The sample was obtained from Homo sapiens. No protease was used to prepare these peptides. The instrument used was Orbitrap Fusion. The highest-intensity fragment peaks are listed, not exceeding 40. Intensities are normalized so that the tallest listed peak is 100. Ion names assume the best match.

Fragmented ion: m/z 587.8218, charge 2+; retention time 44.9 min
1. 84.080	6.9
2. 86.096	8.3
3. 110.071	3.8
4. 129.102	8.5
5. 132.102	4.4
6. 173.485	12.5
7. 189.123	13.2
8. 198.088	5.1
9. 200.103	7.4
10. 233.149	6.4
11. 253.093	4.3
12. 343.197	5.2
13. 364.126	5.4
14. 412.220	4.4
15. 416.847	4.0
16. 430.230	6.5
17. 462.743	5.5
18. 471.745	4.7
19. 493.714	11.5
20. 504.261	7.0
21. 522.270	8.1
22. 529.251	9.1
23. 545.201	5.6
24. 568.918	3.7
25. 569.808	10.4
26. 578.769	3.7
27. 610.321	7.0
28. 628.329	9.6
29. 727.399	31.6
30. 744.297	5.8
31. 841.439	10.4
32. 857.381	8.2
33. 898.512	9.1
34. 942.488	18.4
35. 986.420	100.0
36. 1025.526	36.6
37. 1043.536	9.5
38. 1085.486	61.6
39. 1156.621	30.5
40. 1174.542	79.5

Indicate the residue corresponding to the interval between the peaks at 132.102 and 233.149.
The residue mass of threonine (T) is 101.048, which matches the gap of 101.047.

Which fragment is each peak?
mz,ion
132.10,y_1 +L
233.15,y_2 +T
343.20,b_3 +KVD
430.23,b_4 +S
628.33,b_6 +PT
727.40,b_7 +V
841.44,b_8 +N
942.49,b_9 +T
471.75,b_9^2
1043.54,b_10 +T
522.27,b_10^2
412.22,b_4-18
610.32,b_6-18
462.74,b_9-18^2
1025.53,b_10-18
84.08,immonium K-17
86.10,immonium L/I

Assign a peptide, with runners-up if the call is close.
KVDSPTVNTTL - 99%
Likely also present: AQYEHDLEVA, 2+, precursor 587.77. Ions: y_2 189.12, b_2 200.10, b_6 744.30, b_7 857.38, b_8 986.42, b_9 1085.49